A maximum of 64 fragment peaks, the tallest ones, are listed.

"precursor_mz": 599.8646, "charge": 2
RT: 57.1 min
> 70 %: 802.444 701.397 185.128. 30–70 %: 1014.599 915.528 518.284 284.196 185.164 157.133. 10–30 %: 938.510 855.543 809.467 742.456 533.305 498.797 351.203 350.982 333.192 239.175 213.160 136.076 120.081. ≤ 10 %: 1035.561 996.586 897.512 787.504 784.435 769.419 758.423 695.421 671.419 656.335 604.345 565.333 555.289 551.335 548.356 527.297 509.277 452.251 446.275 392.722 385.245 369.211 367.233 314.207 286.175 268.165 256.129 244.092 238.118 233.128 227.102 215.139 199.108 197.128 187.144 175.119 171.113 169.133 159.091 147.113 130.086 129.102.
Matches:
1) ALVLTPASLWK: 99%
Precursor mass error: +2.1 ppm
Intensity explained: 71%
From protein: BPI fold-containing family B member 1 (BPIFB1, Q8TDL5)
Residues: 467-477
Taxon: Homo sapiens
Order not shown by the fragments: A1-L2
Peaks accounted for: 147.11 is y1 | 333.19 is y2 | 446.28 is y3 | 533.31 is y4 | 604.35 is y5 | 701.40 is y6 | 351.20 is y6^2 | 802.44 is y7 | 915.53 is y8 | 1014.60 is y9 | 185.13 is b2 | 284.20 is b3 | 129.10 is y1-H2O | 130.09 is y1-NH3 | 784.44 is y7-H2O | 392.72 is y7-H2O^2 | 897.51 is y8-H2O | 996.59 is y9-H2O | 498.80 is y9-H2O^2 | 157.13 is a2 | 171.11 is int TP-CO | 185.16 is int LV-CO | 187.14 is int LT-CO | 197.13 is int LT-H2O | 199.11 is int TP | 213.16 is int LV | 215.14 is int LT | 238.12 is int PAS-H2O | 256.13 is int PAS | 314.21 is int VLT | 369.21 is int PASL | 555.29 is int PASLW | 159.09 is W immonium

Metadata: The sample derives from Homo sapiens. The spectra were recorded with HCD fragmentation.